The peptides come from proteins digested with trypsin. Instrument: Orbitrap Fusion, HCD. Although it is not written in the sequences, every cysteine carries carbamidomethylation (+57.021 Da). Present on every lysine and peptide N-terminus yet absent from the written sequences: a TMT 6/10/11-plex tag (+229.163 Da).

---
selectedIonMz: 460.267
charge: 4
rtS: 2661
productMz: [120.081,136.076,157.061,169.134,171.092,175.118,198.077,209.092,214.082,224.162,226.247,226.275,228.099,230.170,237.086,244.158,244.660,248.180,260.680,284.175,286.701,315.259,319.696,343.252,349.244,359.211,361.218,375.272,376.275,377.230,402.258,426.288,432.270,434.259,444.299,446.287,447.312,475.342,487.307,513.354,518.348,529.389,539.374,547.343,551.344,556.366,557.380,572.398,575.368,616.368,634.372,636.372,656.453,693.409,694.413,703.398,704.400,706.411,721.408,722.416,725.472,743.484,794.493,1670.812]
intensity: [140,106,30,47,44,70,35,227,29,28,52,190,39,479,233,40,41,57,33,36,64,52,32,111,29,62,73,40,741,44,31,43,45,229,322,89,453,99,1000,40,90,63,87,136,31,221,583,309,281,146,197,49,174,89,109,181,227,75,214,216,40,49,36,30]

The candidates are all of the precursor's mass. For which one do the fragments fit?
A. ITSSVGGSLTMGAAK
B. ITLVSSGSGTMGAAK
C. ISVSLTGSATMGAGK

B, namely ITLVSSGSGTMGAAK. Matched b and y fragment ions: 8 for A, 11 for B and 2 for C.

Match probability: 99%
Marked peaks: 376.275 -> y1; 557.380 -> b3; 230.170 -> tag ion; 447.312 -> y2; 444.299 -> b2; 575.368 -> y4; 656.453 -> b4; 343.252 -> b1; 518.348 -> y3; 539.374 -> b3-H2O; 706.411 -> y5; 529.389 -> a3; 315.259 -> a1; 743.484 -> b5; 426.288 -> b2-H2O; 725.472 -> b5-H2O; 224.162 -> y2 2+